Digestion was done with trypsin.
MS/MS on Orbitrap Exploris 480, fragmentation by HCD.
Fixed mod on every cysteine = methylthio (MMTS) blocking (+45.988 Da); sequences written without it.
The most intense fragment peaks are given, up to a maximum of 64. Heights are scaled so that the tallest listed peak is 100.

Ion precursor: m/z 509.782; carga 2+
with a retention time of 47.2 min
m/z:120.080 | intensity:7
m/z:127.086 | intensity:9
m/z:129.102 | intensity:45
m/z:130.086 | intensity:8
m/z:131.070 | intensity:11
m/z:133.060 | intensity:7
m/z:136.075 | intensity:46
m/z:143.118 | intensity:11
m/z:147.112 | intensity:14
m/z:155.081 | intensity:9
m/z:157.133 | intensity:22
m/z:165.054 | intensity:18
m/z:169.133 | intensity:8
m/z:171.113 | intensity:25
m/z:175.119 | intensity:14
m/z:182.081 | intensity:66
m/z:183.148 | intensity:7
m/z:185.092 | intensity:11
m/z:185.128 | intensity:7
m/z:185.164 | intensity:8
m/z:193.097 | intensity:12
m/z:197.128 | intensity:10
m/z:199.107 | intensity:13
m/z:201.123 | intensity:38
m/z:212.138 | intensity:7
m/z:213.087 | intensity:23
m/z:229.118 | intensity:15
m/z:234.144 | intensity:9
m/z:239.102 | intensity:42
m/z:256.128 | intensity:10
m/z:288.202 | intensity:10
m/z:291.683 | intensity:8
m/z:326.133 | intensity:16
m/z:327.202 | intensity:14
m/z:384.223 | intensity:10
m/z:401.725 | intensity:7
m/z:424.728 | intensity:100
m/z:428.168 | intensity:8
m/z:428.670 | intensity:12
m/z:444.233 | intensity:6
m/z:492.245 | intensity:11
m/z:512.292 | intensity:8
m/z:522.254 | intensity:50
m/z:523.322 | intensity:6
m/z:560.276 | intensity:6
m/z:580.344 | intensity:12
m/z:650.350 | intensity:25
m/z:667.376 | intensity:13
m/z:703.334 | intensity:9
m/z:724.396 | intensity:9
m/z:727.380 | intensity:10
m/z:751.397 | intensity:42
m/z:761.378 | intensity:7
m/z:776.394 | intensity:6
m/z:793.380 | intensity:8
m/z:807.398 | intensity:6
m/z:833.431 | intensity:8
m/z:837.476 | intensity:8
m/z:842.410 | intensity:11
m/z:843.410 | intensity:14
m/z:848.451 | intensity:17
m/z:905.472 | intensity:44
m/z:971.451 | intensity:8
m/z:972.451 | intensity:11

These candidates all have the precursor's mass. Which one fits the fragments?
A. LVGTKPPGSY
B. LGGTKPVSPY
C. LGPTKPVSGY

LGPTKPVSGY (C). The counts of b and y ions that match are 4 for A, 7 for B and 11 for C.

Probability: 0.99
Annotation: internal GP-CO = 127.086, Imm-Y = 136.075, a2 = 143.118, internal GP = 155.081, internal PV-CO = 169.133, b2 = 171.113, y1 = 182.081, internal PV = 197.128, internal PT = 199.107, y2 = 239.102, internal GPT = 256.128, y3 = 326.133, internal PTK = 327.202, internal GPTK = 384.223, y8²⁺ = 424.728, y9-H2O²⁺ = 444.233, y5 = 522.254, internal PTKPV = 523.322, y6 = 650.350, y7 = 751.397, b9 = 837.476, y8 = 848.451, y9 = 905.472